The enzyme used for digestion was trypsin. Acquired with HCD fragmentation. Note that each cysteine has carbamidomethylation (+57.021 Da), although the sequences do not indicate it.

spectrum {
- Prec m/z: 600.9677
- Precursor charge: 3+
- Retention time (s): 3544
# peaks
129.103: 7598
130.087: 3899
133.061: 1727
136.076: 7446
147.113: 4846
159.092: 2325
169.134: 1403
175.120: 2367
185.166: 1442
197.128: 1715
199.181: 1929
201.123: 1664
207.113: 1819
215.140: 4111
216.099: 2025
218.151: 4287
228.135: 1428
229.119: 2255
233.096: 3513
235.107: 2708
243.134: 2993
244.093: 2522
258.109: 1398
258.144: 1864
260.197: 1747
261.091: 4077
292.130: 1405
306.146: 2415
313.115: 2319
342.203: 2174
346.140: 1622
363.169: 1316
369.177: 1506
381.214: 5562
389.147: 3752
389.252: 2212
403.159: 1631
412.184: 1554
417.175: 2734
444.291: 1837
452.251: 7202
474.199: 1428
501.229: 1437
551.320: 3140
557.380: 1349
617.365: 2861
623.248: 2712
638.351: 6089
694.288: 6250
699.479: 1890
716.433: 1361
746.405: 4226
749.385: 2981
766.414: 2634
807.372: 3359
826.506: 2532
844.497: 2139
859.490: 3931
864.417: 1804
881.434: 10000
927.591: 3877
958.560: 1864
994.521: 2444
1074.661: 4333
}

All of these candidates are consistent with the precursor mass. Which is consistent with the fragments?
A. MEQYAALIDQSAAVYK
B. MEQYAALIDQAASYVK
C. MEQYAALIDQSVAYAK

Answer: C
How many b and y ions does each candidate match? 11 for A, 10 for B and 14 for C.

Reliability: 99%
Assigned peaks: 881.434 y8; 129.103 y1-H2O; 136.076 imm Y; 452.251 y4; 694.288 b6; 638.351 y6; 381.214 y3; 147.113 y1; 218.151 y2; 261.091 b2; 130.087 y1-NH3; 389.147 b3; 233.096 a2; 807.372 b7; 551.320 y5; 749.385 y7-NH3; 623.248 b5; 235.107 internal YA; 766.414 y7; 244.093 internal DQ; 994.521 y9; 306.146 internal YAA; 229.119 internal ID; 216.099 internal QS; 258.144 internal SVA; 207.113 internal YA-CO; 864.417 y8-NH3; 201.123 y2-NH3; 292.130 internal QY; 258.109 internal EQ; 363.169 internal QYA
Probably mixed in: ELVIELDTLR, charge 2, m/z 600.85; its peaks: 175.120 y1; 243.134 b2; 342.203 b3; 389.252 y3; 617.365 y5; 746.405 y6; 859.490 y7; 958.560 y8